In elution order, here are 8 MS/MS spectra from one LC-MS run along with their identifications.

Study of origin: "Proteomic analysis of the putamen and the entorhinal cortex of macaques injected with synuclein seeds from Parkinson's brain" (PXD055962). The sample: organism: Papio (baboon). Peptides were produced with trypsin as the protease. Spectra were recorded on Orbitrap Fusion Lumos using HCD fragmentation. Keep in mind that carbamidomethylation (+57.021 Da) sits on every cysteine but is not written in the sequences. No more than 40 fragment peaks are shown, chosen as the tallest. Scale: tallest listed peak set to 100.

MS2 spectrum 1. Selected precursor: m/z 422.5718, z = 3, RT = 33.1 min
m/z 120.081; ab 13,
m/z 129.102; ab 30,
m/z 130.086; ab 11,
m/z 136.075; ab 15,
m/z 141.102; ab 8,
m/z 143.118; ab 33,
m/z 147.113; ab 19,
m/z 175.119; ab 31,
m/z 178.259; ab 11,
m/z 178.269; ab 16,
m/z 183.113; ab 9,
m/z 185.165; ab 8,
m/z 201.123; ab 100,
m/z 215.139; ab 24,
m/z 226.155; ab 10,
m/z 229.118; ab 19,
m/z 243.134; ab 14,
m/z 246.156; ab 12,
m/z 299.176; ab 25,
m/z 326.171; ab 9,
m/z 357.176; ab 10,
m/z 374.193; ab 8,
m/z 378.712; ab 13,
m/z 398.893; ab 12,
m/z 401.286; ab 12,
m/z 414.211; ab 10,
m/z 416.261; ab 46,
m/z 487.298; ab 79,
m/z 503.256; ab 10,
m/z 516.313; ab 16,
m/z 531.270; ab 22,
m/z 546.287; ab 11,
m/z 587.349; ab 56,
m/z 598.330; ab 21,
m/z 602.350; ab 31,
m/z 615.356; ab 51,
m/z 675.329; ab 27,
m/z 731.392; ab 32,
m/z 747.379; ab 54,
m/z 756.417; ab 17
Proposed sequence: APEVLPKPQMR (prob. 90%)
Error: -2.1 ppm
Cleavages seen: 4 of 10
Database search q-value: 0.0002
Measured neutral mass: 1264.694 Da
Order taken from the database: P2-L5, P6-K7, P8-M10
Explained peaks:
175.12 → y1
531.27 → y4
756.42 → y6
378.71 → y6++
398.89 → y10+++
141.10 → a2

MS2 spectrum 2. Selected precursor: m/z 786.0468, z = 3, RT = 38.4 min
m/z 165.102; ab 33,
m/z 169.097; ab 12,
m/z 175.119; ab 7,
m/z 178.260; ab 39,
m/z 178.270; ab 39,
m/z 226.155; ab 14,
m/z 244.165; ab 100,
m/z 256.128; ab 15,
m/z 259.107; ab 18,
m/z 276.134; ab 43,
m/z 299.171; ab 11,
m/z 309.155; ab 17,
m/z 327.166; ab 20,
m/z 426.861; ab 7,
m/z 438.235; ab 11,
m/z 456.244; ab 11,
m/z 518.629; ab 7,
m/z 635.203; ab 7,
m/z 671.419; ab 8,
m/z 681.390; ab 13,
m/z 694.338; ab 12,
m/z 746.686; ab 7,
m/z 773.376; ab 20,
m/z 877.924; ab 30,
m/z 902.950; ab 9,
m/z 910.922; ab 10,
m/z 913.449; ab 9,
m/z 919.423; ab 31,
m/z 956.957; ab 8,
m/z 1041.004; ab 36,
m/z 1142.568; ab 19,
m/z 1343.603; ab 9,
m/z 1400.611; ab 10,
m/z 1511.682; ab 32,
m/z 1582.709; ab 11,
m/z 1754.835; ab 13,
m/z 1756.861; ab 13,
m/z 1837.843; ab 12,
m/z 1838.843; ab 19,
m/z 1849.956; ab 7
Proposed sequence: FQPASAPAEDSISSSAEPKPDPK (prob. 90%)
Error: -1.9 ppm
Cleavages seen: 8 of 22
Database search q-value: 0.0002
Measured neutral mass: 2355.119 Da
Order taken from the database: F1-Q2, P3-A4, P7-I12, S13-E17, P18-K19, P20-D21, P22-K23
Explained peaks:
244.17 → y2
276.13 → b2
1041.00 → y21++
877.92 → y17++
327.17 → PASA internal
1142.57 → y11
259.11 → b2-NH3
256.13 → PAS internal
226.16 → y2-H2O
681.39 → y6
1754.84 → y17
694.34 → y21+++
169.10 → PA internal
456.24 → y4
438.24 → y4-H2O
913.45 → y18++
956.96 → y19++

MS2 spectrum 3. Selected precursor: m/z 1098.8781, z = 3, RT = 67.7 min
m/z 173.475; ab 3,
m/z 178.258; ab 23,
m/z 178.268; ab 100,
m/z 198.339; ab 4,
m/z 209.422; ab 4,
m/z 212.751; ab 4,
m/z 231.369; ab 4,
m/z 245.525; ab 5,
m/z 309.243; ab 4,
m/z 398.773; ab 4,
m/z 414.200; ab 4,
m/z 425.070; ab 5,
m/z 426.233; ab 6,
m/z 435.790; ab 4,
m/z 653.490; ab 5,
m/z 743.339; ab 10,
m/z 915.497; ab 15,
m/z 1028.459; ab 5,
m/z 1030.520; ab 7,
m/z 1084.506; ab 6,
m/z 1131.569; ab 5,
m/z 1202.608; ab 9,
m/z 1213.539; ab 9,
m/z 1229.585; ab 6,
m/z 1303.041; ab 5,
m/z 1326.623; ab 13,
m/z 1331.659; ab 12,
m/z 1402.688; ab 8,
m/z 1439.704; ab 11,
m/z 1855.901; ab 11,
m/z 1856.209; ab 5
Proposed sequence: LPHNATTGYEELLPEGGLAEATDGSGALQGGLR (prob. 90%)
Error: -1.2 ppm
Cleavages seen: 10 of 32
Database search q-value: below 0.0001
Measured neutral mass: 3293.612 Da
Order taken from the database: L1-E10, P14-L18, G24-R33
Explained peaks:
915.50 → y10
1326.62 → b12
1331.66 → y14
1855.90 → y20
1439.70 → b13
1213.54 → b11
1202.61 → y13
1402.69 → y15
1030.52 → y11
1084.51 → b10
1131.57 → y12

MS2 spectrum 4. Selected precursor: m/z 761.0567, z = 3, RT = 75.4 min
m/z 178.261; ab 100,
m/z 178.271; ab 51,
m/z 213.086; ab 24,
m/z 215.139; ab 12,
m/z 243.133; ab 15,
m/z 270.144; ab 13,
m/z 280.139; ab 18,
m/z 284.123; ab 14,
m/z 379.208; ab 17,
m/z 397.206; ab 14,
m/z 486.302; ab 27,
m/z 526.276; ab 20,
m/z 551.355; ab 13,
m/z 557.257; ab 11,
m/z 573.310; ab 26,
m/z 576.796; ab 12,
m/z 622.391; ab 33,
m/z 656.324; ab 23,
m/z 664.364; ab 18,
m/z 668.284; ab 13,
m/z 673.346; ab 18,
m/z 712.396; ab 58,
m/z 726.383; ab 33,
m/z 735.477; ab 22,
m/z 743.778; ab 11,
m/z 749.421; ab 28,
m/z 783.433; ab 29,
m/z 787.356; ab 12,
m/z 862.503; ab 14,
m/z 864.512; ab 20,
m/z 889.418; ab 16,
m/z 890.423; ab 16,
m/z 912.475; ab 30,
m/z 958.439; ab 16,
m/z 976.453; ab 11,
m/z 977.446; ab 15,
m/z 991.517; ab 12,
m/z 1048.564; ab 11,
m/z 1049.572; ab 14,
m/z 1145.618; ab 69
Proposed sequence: DPSSAVVVTVGDELEAPEPITR (prob. 90%)
Error: -0.1 ppm
Cleavages seen: 8 of 21
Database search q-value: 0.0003
Measured neutral mass: 2280.148 Da
Order taken from the database: D1-P2, S4-V6, V8-L14, P17-E18, P19-R22
Explained peaks:
712.40 → y6
912.48 → y8
783.43 → y7
486.30 → y4
213.09 → b2
656.32 → b7
991.52 → y19++
557.26 → b6
Another precursor seems to contribute: AAHVFFTDSCPDALFNELVK, 3+, precursor 761.04. Ions: b3 280.14, b4 379.21, b5 526.28, b6 673.35, y6 749.42, y7 862.50, b8 889.42, b9 976.45, y9 1048.56, y10 1145.62

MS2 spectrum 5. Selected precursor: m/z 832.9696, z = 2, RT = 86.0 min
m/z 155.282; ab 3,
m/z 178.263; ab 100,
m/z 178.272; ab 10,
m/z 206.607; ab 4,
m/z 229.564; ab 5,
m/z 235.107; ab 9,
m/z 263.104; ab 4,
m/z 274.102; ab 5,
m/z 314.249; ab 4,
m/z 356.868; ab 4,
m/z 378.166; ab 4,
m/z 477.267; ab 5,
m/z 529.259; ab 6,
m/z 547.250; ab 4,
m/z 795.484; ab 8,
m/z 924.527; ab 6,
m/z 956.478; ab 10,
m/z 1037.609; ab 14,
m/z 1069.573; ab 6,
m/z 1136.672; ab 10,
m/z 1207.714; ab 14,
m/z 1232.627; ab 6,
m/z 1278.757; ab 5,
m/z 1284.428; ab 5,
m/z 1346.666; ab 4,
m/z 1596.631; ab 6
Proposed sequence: SGELAAVIEGLLHVTR (prob. 90%)
Error: -0.6 ppm
Cleavages seen: 7 of 15
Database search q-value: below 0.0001
Measured neutral mass: 1663.925 Da
Order taken from the database: S1-E3, G10-R16
Explained peaks:
1037.61 → y9
1207.71 → y11
1136.67 → y10
795.48 → y7
924.53 → y8
529.26 → b6
1278.76 → y12
274.10 → b3
Another precursor seems to contribute: DFGNYLFNFASAATK, 2+, precursor 833.40. Ions: b2 263.10, y5 477.27, y9 956.48, y10 1069.57, y11 1232.63, y12 1346.67

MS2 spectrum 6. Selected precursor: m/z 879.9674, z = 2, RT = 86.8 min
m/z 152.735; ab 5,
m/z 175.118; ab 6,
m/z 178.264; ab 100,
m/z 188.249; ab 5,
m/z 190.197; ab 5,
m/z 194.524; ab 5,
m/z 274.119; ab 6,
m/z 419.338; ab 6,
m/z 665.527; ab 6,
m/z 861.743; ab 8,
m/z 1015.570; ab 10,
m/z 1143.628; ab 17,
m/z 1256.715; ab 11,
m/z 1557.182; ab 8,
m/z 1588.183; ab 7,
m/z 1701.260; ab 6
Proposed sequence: SWASAIQAQVNALMLR (prob. 90%)
Error: -2.5 ppm
Cleavages seen: 5 of 15
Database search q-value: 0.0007
Measured neutral mass: 1757.920 Da
Order taken from the database: S1-W2, A3-A5, A8-L15
Explained peaks:
1143.63 → y10
1256.72 → y11
1015.57 → y9
274.12 → b2
175.12 → y1

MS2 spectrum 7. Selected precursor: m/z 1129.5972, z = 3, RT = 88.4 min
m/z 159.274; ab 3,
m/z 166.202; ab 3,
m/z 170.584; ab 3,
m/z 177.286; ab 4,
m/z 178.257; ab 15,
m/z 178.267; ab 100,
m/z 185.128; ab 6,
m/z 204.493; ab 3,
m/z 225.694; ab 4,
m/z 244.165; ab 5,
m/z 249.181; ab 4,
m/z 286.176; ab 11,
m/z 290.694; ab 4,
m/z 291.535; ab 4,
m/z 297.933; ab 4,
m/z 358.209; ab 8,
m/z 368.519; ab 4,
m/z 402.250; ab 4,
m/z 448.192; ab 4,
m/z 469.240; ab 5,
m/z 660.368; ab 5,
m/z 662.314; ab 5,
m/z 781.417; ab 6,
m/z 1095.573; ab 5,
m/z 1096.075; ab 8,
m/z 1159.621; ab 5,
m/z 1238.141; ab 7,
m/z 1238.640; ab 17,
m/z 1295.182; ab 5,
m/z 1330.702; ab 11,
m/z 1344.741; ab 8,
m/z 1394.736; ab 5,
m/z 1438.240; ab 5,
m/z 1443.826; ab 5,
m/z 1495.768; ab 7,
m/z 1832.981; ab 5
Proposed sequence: LATLGGSQALGLDGEIGNFEVGKEFDALLINPK (prob. 90%)
Error: -2.1 ppm
Cleavages seen: 9 of 32
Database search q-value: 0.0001
Measured neutral mass: 3385.770 Da
Order taken from the database: L1-A2, L4-L10, G11-D13, G14-E20, G22-K23, E24-I30, P32-K33
Explained peaks:
1238.64 → y23++ M+1
286.18 → b3
358.21 → y3
1344.74 → y12
1096.08 → y20++ M+1
1238.14 → y23++
781.42 → b9-H2O
185.13 → b2
1443.83 → y13
244.17 → y2
1095.57 → y20++
1159.62 → y10

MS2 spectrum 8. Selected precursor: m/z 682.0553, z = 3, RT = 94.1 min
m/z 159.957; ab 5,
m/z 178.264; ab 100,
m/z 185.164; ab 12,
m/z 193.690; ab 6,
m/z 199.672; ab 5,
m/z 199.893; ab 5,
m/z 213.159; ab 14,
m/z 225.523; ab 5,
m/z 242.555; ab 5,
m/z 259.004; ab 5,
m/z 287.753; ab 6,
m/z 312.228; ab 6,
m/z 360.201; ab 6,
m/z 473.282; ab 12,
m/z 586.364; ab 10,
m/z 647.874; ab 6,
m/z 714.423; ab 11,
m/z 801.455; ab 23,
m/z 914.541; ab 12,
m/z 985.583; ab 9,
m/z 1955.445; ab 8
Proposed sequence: VLVGGGTGFIGTALSQLLNAR (prob. 90%)
Error: -1.8 ppm
Cleavages seen: 9 of 20
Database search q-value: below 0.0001
Measured neutral mass: 2043.144 Da
Order taken from the database: V1-L2, G4-T12, N19-R21
Explained peaks:
801.46 → y7
213.16 → b2
914.54 → y8
473.28 → y4
185.16 → a2
714.42 → y6
586.36 → y5
985.58 → y9
312.23 → b3
360.20 → y3